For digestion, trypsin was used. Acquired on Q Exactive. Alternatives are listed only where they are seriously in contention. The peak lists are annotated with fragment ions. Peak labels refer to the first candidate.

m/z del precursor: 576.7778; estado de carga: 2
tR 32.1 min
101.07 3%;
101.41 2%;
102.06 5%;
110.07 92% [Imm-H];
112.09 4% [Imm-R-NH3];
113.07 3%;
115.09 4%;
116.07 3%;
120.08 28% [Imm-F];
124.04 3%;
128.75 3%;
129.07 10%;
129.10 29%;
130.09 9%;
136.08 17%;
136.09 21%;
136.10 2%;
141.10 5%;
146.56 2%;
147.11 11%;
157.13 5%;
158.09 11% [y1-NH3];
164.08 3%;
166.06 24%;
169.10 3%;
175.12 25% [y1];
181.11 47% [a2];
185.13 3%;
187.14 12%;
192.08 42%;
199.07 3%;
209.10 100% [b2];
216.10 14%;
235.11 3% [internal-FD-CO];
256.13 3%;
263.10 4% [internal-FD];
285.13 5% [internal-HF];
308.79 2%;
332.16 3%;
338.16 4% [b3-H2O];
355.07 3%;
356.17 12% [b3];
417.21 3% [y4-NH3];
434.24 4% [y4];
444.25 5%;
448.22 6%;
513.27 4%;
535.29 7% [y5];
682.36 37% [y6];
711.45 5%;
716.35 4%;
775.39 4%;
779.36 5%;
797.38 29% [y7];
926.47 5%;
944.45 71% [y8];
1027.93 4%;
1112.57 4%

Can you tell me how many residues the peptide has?
Its length is 10 residues.

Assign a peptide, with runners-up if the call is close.
AHFDFTTASR (confidence 99%)